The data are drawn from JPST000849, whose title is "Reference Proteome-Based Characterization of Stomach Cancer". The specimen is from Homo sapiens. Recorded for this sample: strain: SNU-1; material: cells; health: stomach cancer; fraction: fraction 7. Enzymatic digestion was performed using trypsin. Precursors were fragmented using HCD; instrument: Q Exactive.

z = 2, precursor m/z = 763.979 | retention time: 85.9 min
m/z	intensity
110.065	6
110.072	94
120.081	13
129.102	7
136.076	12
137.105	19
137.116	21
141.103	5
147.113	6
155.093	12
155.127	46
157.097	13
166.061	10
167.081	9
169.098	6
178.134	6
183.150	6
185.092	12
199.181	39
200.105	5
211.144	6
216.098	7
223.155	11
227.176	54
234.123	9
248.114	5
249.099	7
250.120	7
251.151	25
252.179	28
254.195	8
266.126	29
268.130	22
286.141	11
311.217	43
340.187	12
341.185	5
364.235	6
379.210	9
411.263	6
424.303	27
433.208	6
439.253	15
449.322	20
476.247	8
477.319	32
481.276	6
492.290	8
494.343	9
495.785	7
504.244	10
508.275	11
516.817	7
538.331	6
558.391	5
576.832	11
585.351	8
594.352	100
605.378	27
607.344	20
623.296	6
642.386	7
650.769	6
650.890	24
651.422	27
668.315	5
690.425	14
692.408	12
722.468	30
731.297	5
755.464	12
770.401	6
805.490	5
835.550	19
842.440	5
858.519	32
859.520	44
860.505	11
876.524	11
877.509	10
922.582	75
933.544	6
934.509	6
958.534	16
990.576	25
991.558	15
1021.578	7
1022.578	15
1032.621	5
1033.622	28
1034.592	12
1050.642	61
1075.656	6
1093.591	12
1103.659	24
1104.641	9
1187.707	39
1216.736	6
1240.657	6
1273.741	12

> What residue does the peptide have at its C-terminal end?
Lysine, K.

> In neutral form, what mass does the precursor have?
Using (m/z − 1.00728) × 2, the mass is 1525.943 Da.

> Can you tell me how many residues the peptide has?
Number of residues: 15.

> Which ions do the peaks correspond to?
110.072	immonium H
129.102	GV-CO internal
137.116	y1-H2O
155.127	y1
157.097	GV internal
199.181	a2
216.098	QS internal
223.155	IH-CO internal
227.176	b2
251.151	IH internal
254.195	y2
266.126	HQ internal
311.217	y3
364.235	LIH internal
379.210	IHQ internal
424.303	y4
449.322	a4
477.319	b4
492.290	LIHQ internal
495.785	b10++
516.817	y11-H2O++
585.351	y12-H2O++
594.352	y12++
605.378	b5
642.386	y13-NH3++
650.890	y13++
651.422	y7
692.408	b6
722.468	y8
755.464	prec-NH3++
805.490	b7
835.550	y9
858.519	b8-H2O
876.524	b8
922.582	y10
933.544	b9
990.576	b10
1032.621	y11-H2O
1033.622	y11-NH3
1050.642	y11
1075.656	a11
1103.659	b11
1187.707	y12
1216.736	b12

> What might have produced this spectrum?
- LLIHQSLAGGIIGVK(+8.01) | 0.99

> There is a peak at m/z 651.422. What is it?
Assignment for m/z 651.422: y7, i.e. the last 7 residues (GGIIGVK), charge 1+.

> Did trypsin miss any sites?
Zero missed sites.

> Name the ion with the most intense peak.
The m/z 594.352 peak is y12++, meaning the last 12 residues (HQSLAGGIIGVK), charge 2+.